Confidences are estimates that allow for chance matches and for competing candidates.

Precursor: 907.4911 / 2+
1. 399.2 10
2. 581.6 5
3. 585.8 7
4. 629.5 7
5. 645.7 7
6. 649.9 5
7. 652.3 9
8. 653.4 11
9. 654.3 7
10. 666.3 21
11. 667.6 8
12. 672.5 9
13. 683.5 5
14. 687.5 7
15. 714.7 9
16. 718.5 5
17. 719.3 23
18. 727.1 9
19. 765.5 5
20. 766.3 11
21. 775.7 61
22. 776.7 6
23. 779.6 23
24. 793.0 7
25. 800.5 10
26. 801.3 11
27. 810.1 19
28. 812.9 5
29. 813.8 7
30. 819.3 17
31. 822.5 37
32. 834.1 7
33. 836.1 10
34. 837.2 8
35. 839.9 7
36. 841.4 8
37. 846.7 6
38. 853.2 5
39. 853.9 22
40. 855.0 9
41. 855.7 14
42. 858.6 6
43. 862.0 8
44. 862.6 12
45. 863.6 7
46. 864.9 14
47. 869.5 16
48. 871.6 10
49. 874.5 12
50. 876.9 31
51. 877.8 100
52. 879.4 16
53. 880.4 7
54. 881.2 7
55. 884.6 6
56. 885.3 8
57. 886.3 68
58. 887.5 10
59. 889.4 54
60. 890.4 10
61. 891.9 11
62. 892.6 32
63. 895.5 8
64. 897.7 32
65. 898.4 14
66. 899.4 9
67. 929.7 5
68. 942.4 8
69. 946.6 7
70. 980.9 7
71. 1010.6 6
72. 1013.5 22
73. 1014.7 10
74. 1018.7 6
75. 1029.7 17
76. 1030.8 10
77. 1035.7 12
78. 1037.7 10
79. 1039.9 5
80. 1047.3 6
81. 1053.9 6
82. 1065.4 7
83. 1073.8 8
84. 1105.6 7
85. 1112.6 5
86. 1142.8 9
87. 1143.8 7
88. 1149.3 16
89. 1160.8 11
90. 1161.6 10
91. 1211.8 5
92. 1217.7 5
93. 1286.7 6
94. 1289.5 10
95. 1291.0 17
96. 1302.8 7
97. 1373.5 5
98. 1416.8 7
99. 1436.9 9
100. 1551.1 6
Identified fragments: 672.5 (b5), 779.6 (y6), 892.6 (y7), 1018.7 (b8-NH3), 1029.7 (y8), 1030.8 (y8 M+1), 1035.7 (b8), 1142.8 (y9), 1143.8 (y9 M+1), 1302.8 (y10), 1416.8 (y11)
Sequence: [Carbamyl]-QLLNC[Carbamidomethyl]LHIITLYNR
Certainty: uncertain
Measured neutral mass: 1812.968 Da

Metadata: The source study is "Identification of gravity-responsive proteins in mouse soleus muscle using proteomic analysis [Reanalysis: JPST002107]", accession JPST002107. Species of origin: Mus musculus. Recorded for this sample: strain: C57BL/6J; material: soleus muscle; treatment: hypergravity. The protein sample was treated with trypsin for digestion. Instrument for these spectra: LTQ Orbitrap Elite. Fragment masses are of low resolution, good to about 0.5 m/z.